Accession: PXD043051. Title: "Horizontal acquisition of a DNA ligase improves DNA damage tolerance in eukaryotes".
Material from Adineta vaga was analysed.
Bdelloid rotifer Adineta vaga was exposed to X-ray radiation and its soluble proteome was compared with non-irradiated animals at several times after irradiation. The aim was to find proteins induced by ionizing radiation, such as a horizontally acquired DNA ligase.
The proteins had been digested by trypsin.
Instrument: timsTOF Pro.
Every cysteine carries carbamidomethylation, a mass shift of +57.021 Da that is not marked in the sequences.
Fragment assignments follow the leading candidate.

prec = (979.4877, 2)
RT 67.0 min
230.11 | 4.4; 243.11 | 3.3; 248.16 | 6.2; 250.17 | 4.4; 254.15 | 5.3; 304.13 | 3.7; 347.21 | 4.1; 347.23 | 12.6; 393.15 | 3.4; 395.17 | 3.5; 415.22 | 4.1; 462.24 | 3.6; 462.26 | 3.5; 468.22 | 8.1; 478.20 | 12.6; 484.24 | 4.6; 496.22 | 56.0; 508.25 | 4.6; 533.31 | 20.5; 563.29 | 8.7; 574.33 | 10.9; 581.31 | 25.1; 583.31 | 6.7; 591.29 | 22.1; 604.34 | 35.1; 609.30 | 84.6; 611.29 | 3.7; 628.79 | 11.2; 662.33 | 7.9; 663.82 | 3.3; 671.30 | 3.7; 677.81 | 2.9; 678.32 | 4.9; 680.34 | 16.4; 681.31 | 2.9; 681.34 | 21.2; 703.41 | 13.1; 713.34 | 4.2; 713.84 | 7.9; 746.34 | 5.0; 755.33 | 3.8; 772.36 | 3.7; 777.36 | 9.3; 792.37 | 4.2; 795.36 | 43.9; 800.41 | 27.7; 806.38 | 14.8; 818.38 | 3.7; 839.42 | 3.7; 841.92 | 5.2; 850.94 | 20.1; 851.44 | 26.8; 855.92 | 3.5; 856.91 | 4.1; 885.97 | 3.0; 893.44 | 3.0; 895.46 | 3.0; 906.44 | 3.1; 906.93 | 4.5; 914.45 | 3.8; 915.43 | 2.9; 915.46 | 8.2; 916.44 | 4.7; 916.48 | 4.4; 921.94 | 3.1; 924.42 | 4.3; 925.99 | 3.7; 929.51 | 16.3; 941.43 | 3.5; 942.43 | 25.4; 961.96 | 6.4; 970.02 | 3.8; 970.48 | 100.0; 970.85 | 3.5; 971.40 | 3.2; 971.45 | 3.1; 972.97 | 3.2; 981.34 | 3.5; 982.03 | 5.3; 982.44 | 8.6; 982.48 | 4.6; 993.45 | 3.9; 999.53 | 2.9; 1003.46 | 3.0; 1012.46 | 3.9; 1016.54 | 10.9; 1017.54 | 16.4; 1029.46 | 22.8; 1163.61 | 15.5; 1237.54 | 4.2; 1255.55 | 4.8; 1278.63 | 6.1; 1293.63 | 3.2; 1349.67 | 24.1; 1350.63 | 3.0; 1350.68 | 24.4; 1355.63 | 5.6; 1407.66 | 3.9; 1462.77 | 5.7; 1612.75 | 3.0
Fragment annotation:
y2 +TK: 248.16
y3 +V: 347.23
y4 +W: 533.31
y5 +A: 604.34
y6 +V: 703.41
y8 +PE: 929.51
y9 +S: 1016.54
y10 +F: 1163.61
y11 +D: 1278.63
y12 +A: 1349.67
y13 +I: 1462.77
y14^2 +H: 800.41
y15^2 +T: 850.94
b4: 496.22
b5 +I: 609.30
b6 +A: 680.34
b7 +D: 795.36
b8 +F: 942.43
b9 +S: 1029.46
b11 +PE: 1255.55
b12^2 +V: 677.81
b13^2 +A: 713.34
b14^2 +W: 806.38
b15^2 +V: 855.92
b16^2 +T: 906.44
y15-H2O^2: 841.92
b4-H2O: 478.20
b5-H2O: 591.29
b6-H2O: 662.33
b7-H2O: 777.36
b8-H2O: 924.42
b11-H2O: 1237.54
b13-H2O: 1407.66
a2: 230.11
a4: 468.22
a5: 581.31
prec-H2O^2: 970.48
y15^2 iso1: 851.44
b16^2 iso1: 906.93
y12 iso1: 1350.68
Proposed sequence: EQTHIADFSPEVAWVTK
Posterior probability: 0.99
Precursor mass error: +1.4 ppm | Share of listed intensity explained: 72% | Backbone bonds with an ion: 14 of 16 | Observed mass: 1956.961 Da